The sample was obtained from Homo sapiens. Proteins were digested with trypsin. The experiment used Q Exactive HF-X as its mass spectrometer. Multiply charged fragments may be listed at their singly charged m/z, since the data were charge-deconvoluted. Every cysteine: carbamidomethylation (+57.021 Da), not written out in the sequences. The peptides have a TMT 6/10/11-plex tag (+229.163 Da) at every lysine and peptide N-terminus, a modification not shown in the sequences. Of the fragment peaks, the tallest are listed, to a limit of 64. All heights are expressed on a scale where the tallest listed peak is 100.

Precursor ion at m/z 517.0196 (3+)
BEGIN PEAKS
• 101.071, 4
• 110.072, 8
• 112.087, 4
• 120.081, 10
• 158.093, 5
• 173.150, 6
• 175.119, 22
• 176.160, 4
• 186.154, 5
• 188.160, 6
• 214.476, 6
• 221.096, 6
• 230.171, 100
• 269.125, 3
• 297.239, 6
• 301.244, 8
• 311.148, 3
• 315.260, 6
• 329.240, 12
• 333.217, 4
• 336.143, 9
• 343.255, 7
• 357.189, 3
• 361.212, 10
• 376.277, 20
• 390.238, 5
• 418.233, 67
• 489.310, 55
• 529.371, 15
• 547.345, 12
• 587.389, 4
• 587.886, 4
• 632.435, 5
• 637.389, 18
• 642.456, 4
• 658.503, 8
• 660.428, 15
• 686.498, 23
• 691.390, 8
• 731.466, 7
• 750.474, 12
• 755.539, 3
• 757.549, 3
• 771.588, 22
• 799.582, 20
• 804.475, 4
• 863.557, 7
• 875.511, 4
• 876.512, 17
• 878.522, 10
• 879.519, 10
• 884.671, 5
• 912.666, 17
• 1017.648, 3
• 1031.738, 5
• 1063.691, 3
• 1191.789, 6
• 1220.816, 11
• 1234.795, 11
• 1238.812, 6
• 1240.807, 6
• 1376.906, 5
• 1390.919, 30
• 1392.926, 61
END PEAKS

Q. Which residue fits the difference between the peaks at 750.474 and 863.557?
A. Here the gap is 113.083, a match for leucine or isoleucine (L/I) with its residue mass of 113.084.

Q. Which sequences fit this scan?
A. VKILFNK
Est. probability: 98%

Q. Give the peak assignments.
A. 120.081 [imm F] | 230.171 [tag ion] | 301.244 [a1] | 329.240 [b1] | 376.277 [y1] | 587.389 [b6++] | 587.886 [b6++ 13C] | 637.389 [y3] | 658.503 [a2] | 686.498 [b2] | 750.474 [y4] | 771.588 [a3] | 799.582 [b3] | 863.557 [y5] | 884.671 [a4] | 912.666 [b4] | 1220.816 [y6]

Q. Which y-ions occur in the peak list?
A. y1, y3, y4, y5 and y6.

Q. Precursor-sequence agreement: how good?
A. The computed m/z is 517.0197; the error is therefore -0.1 ppm.